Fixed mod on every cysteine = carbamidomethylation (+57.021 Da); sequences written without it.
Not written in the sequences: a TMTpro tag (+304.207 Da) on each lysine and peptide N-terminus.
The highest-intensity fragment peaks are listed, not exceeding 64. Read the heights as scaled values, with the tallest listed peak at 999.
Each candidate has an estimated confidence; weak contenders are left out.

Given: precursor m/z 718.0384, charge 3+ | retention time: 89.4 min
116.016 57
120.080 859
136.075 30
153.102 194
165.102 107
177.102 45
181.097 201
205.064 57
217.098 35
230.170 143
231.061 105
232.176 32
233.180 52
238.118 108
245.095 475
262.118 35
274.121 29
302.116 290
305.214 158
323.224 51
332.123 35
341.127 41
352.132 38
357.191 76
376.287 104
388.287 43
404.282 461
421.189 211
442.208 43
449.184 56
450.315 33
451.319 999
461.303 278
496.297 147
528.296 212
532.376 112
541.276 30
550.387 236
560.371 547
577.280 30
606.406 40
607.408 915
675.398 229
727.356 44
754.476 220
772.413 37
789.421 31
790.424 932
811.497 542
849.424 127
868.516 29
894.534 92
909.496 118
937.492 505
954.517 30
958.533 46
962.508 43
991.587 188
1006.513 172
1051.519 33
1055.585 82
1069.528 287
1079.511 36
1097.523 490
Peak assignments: y1 451.319, b5 790.424, y3 607.408, immonium F 120.080, b3 560.371, y5 811.497, b6 937.492, b7 1097.523, internal-PM(ox) 245.095, b1 404.282, internal-PM(ox)G 302.116, a7 1069.528, b2 461.303, y2 550.387, b4 675.398, y4 754.476, y7++ 528.296, y7-CH4SO 991.587, intact tag 305.214, y7-CH4SO++ 496.297, a6 909.496, a3 532.376, internal-N(deam)D 231.061, a1 376.287, y6-CH4SO 894.534, y7 1055.585, internal-M(ox)G 205.064, internal-PM(ox)GF 449.184, y6 958.533, internal-M(ox)GF 352.132, b5-H2O 772.413, b7-H2O 1079.511, internal-PM(ox)-CO 217.098, internal-GFG 262.118
Best candidate: VGVN(deam)DFCPM(ox)GFGVK
Probability correct: 98%
Modified residues: deamidation on N4 and oxidation on M9
Formula: C84[13C]14H152N18[15N]4O27S2
Cleavages seen: 13 of 13
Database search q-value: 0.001
Protein match: Biglycan (BGN, P21810)
Species: Homo sapiens

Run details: The sample originates from Homo sapiens. Digestion enzyme: trypsin. Run on Orbitrap Exploris 480, fragmented with HCD.